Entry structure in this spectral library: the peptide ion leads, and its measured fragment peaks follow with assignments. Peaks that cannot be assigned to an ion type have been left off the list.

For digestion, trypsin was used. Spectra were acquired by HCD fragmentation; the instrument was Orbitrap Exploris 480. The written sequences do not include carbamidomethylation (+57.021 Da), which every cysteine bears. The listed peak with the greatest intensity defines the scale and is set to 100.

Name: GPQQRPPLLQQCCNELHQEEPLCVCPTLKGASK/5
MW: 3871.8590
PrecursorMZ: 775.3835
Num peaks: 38
110.071 10 imm(H)
127.086 39 a2
129.066 7 internal-GA
129.102 12 y1-18
133.043 76 imm(C(cam))
147.113 8 y1
155.081 21 b2
226.119 8 internal-PQ
234.145 8 y2
242.150 7 internal-LQ
257.124 8 internal-QQ
283.140 7 b3
362.203 11 y4
401.245 16 y8(2+)
437.748 20 b8(2+)
481.259 17 y9(2+)
490.298 8 y5
494.289 23 b9(2+)
558.319 15 b10(2+)
567.297 24 b5
603.381 7 y6
610.810 10 y11(2+)
622.350 11 b11(2+)
715.876 20 y13(2+)
783.471 8 y8-18
801.481 100 y8
815.047 14 b20(3+)
847.398 7 b21(3+)
874.490 19 b8
920.086 8 y23(3+)
961.511 41 y9
977.470 7 y17(2+)
987.572 20 b9
1060.577 18 y10
1115.631 9 b10
1220.610 14 y11
1222.066 21 b20(2+)
1430.750 10 y13
How sure: probable, 90%